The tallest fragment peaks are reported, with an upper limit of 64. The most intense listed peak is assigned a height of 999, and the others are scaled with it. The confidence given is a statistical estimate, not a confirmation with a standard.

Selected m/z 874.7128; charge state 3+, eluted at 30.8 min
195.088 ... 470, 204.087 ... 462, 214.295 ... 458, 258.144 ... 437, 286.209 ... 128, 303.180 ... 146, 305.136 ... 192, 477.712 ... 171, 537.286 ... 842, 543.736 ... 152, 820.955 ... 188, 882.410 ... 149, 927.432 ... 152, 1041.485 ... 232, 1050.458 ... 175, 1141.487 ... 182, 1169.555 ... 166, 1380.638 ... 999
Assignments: b2 = 195.088 | y2 = 303.180 | b3-H2O = 305.136 | b8^2+ = 477.712 | y4 = 537.286 | y7 = 927.432 | y8 = 1041.485 | y17^2+ = 1050.458 | y19-H2O^2+ = 1141.487 | y10 = 1169.555 | y12 = 1380.638
Hits:
1) HGQSLM[+15.9949]FHC[+57.0215]QPNGANFNEPHQR | high
Modified residues: oxidation on M6 and carbamidomethylation on C9; Molecular formula: C110H160N38O34S2; Calculated mass: 2621.1401 Da; Precursor error: -9.0 ppm; Matched intensity: 65%; Bonds covered: 9 of 21; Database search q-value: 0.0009; Precursor neutral mass: 2621.117 Da; Stretches of unproven order: H1-G2, Q3-L5, M6-H8, C9-Q10, P11-N12, G13-A14, F16-E18, P19-H20, Q21-R22

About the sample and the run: Species: Dreissena polymorpha. The proteins underwent trypsin digestion. Instrument of acquisition: Q Exactive HF.